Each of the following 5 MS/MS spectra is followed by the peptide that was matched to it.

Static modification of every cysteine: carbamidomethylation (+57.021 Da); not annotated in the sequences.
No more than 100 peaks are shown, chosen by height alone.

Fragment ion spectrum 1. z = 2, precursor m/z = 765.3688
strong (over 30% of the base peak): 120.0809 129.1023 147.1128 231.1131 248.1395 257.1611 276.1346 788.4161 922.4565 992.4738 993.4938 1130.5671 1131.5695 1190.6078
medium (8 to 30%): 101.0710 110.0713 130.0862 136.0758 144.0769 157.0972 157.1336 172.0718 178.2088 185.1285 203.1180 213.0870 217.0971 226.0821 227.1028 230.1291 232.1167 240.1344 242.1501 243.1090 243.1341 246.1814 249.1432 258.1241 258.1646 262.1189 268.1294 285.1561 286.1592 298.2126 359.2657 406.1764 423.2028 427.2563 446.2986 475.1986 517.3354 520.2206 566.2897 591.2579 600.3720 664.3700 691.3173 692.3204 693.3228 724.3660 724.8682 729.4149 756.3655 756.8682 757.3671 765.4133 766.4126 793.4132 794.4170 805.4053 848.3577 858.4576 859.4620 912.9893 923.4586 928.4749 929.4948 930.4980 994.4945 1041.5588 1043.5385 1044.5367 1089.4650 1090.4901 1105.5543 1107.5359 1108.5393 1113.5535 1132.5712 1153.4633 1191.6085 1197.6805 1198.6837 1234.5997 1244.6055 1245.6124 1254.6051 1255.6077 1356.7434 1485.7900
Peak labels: 147.1128 (y1), 246.1814 (y2), 359.2657 (y3), 446.2986 (y4), 517.3354 (y5), 664.3700 (y6), 793.4132 (y7), 922.4565 (y8), 993.4938 (y9), 1107.5359 (y10), 1254.6051 (y11), 276.1346 (b2), 423.2028 (b3), 129.1023 (y1-H2O), 130.0862 (y1-NH3), 600.3720 (y6-CH4SO), 729.4149 (y7-CH4SO), 858.4576 (y8-CH4SO), 929.4948 (y9-CH4SO), 1043.5385 (y10-CH4SO), 1190.6078 (y11-CH4SO), 258.1241 (b2-H2O), 406.1764 (b3-NH3), 520.2206 (b4-NH3), 591.2579 (b5-NH3), 848.3577 (b7-H2O), 1153.4633 (b10-H2O), 101.0710 (a1), 248.1395 (a2), 756.3655 (precursor-H2O++), 120.0809 (imm(F)), 249.1432 (a2 iso1), 756.8682 (precursor-H2O++ iso1), 757.3671 (precursor-H2O++ iso2), 794.4170 (y7 iso1), 859.4620 (y8-CH4SO iso1), 923.4586 (y8 iso1), 930.4980 (y9-CH4SO iso1), 994.4945 (y9 iso1), 1044.5367 (y10-CH4SO iso1), 1108.5393 (y10 iso1), 1191.6085 (y11-CH4SO iso1), 1255.6077 (y11 iso1)
Potential peptides: {"QFFNAEEM[+15.9949]ASIVK": 0.99}
Order not fixed by the main ion series: Q1-F2

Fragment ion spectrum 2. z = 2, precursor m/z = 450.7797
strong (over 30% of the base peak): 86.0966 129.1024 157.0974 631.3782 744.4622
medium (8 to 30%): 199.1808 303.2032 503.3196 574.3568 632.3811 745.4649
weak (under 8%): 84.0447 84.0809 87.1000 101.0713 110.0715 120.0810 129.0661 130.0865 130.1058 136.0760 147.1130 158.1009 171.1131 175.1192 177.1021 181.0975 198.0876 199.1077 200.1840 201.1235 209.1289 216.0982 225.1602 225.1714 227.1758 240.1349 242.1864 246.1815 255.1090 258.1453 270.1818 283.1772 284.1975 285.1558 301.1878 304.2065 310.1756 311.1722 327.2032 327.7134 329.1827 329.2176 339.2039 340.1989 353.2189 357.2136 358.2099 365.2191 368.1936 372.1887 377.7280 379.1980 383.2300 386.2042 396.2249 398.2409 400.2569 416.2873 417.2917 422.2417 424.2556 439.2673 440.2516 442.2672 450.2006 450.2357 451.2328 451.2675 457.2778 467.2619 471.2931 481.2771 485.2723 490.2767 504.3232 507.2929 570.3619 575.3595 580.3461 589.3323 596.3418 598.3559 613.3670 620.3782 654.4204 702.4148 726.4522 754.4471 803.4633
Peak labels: 147.1130 (y1), 246.1815 (y2), 303.2032 (y3), 416.2873 (y4), 503.3196 (y5), 574.3568 (y6), 631.3782 (y7), 744.4622 (y8), 129.1024 (y1-H2O), 130.0865 (y1-NH3), 613.3670 (y7-H2O), 726.4522 (y8-H2O), 101.0713 (GA-CO internal), 129.0661 (GA internal), 157.0974 (GV internal), 171.1131 (IG internal), 198.0876 (GAS-H2O internal), 201.1235 (SI internal), 216.0982 (GAS internal), 240.1349 (SIG-H2O internal), 258.1453 (SIG internal), 270.1818 (IGV internal), 329.1827 (IGAS internal), 357.2136 (SIGV internal), 84.0809 (imm(K-NH3)), 86.0966 (imm(L/I)), 87.1000 (imm(L/I) iso1), 130.1058 (y1-H2O iso1), 158.1009 (GV internal iso1), 304.2065 (y3 iso1), 417.2917 (y4 iso1), 504.3232 (y5 iso1), 575.3595 (y6 iso1), 632.3811 (y7 iso1), 745.4649 (y8 iso1)
Potential peptides: {"[+42.0106]-LIGASIGVK at M+1": 0.90}
Order not fixed by the main ion series: none

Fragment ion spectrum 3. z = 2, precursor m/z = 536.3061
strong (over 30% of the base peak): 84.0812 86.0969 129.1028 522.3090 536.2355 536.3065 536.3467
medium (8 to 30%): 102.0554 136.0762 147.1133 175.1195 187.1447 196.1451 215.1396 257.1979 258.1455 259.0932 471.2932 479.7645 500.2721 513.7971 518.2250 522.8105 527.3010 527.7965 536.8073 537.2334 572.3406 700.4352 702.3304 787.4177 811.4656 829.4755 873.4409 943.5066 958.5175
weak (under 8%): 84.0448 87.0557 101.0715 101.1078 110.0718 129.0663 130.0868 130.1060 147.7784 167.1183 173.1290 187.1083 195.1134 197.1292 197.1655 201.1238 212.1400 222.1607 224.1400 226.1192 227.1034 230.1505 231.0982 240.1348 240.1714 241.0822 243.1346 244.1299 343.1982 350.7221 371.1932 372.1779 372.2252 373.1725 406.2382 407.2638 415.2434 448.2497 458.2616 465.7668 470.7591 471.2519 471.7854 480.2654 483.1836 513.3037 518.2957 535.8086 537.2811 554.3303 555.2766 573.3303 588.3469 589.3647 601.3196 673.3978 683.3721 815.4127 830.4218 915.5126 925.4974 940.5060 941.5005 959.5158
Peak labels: 147.1133 (y1), 572.3406 (y5), 943.5066 (y8), 244.1299 (b2), 372.2252 (b3), 925.4974 (b8), 129.1028 (y1-H2O), 130.0868 (y1-NH3), 554.3303 (y5-H2O), 683.3721 (y6-NH3), 811.4656 (y7-NH3), 406.2382 (y7-NH3++), 226.1192 (b2-H2O), 227.1034 (b2-NH3), 101.1078 (a1), 527.3010 (precursor-H2O++), 536.3065 (precursor++), 84.0448 (imm(Q-NH3)), 84.0812 (imm(K-NH3)), 86.0969 (imm(L/I)), 87.0557 (imm(N)), 101.0715 (imm(Q)), 130.1060 (y1-H2O iso1), 527.7965 (precursor-H2O++ iso1), 536.8073 (precursor++ iso1)
Potential peptides: {"KN[+0.9840]KQNPTIK": 0.85}
Order not fixed by the main ion series: N5-I8

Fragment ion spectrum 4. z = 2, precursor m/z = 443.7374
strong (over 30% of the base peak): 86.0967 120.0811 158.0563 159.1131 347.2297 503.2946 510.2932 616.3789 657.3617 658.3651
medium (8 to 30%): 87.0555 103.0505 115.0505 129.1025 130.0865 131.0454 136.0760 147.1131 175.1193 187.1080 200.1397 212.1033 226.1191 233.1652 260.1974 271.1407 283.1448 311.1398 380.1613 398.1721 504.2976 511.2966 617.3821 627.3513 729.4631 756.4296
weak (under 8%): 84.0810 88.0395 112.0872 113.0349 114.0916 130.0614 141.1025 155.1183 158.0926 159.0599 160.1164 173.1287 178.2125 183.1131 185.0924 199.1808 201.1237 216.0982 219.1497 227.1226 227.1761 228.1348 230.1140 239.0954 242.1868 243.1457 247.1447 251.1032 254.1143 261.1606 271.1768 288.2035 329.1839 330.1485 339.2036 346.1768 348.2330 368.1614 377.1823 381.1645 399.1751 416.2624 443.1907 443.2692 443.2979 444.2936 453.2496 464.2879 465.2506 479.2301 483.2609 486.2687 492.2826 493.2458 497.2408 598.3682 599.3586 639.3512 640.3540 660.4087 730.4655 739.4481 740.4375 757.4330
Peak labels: 147.1131 (y1), 260.1974 (y2), 347.2297 (y3), 510.2932 (y4), 657.3617 (y5), 329.1839 (y5++), 756.4296 (y6), 129.1025 (y1-H2O), 130.0865 (y1-NH3), 242.1868 (y2-H2O), 492.2826 (y4-H2O), 639.3512 (y5-H2O), 201.1237 (a2), 380.1613 (FYS-H2O internal), 398.1721 (FYS internal), 497.2408 (VFYS internal), 84.0810 (imm(K-NH3)), 86.0967 (imm(L/I)), 120.0811 (imm(F)), 136.0760 (imm(Y)), 348.2330 (y3 iso1), 381.1645 (FYS-H2O internal iso1), 399.1751 (FYS internal iso1), 511.2966 (y4 iso1), 640.3540 (y5-H2O iso1), 658.3651 (y5 iso1), 757.4330 (y6 iso1)
Potential peptides: {"[+42.0106]-SVFYSIK at M+1": 0.90}
Order not fixed by the main ion series: none

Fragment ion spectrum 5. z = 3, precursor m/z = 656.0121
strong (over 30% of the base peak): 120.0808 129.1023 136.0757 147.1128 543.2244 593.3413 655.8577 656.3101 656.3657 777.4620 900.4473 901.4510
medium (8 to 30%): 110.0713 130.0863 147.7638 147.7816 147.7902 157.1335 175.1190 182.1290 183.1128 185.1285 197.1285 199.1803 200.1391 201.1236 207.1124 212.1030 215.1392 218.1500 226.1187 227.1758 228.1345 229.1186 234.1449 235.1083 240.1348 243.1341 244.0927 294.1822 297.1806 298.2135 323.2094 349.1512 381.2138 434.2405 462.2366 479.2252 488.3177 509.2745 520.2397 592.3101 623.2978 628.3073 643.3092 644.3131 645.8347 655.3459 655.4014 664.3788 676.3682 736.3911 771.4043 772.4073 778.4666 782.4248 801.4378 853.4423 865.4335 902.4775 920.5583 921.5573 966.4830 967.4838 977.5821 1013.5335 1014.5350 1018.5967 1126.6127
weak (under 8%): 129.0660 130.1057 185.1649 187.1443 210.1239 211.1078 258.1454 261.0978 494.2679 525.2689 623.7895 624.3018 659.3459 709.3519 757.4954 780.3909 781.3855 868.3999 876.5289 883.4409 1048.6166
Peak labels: 147.1128 (y1), 234.1449 (y2), 494.2679 (y4), 736.3911 (y6), 865.4335 (y7), 966.4830 (y8), 645.8347 (y11++), 235.1083 (b2), 349.1512 (b3), 462.2366 (b4), 676.3682 (b6), 129.1023 (y1-H2O), 130.0863 (y1-NH3), 801.4378 (y7-CH4SO), 902.4775 (y8-CH4SO), 659.3459 (b6-NH3), 207.1124 (a2), 434.2405 (a4), 136.0757 (imm(Y)), 130.1057 (y1-H2O iso1), 967.4838 (y8 iso1)
Potential peptides: {"YANIITPNITELEM[+15.9949]LSK": 0.99}
Order not fixed by the main ion series: Y1-A2, I5-T6, P7-I9, L12-E13, M14-L15

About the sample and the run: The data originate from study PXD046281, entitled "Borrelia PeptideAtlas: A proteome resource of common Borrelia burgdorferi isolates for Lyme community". In terms of species, the sample is from Borreliella burgdorferi.